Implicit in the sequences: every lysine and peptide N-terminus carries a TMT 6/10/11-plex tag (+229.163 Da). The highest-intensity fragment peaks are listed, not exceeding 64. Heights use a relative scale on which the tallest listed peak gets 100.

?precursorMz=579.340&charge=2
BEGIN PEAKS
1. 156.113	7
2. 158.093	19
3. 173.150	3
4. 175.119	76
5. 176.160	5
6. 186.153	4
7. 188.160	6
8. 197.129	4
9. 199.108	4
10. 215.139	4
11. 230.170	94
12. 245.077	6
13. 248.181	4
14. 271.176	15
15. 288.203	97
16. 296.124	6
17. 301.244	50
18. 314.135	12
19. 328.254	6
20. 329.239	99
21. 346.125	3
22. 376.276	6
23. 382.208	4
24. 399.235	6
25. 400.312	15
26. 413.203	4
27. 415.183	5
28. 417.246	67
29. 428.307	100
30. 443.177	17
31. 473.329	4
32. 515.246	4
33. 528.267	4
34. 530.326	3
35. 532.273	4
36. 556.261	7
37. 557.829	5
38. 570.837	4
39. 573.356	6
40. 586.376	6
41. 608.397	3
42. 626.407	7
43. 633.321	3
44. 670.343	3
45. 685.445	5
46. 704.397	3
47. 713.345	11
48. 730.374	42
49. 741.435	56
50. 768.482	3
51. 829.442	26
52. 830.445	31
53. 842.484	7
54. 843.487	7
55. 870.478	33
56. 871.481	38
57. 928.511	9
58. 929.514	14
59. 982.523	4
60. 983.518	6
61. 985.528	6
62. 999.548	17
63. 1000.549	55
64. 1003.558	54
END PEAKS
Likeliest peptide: VVPTDELR - very high
PTMs: only the fixed ones | Formula: C48[13C]4H89N12[15N]O16 | Monoisotopic mass: 1156.6655 Da | Explained intensity: 73% | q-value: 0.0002 | Order taken from the database: none
What each peak is: 158.09 y1-NH3, 175.12 y1, 197.13 int VP, 199.11 int PT, 230.17 tag ion, 245.08 int DE, 271.18 y2-NH3, 288.20 y2, 296.12 int PTD-H2O, 301.24 a1, 314.14 int PTD, 329.24 b1, 346.13 int TDE, 399.24 y3-H2O, 400.31 a2, 413.20 int VPTD, 417.25 y3, 428.31 b2, 443.18 int PTDE, 515.25 y4-NH3, 532.27 y4, 556.26 int PTDEL, 608.40 b4-H2O, 626.41 b4, 633.32 y5, 713.35 y6-NH3, 730.37 y6, 741.44 b5, 829.44 y7, 842.48 a6, 843.49 a6 iso1, 870.48 b6

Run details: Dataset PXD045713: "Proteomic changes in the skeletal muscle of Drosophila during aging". Source species: Drosophila melanogaster. Conditions of this sample: run type: fraction series; strain: w1118; material: thorax (skeletal muscle), male; mixed conditions: age 1 week and 8 weeks; fraction: 11. Digestion was done with trypsin. Instrument used: Orbitrap Fusion. Fragmentation used: HCD.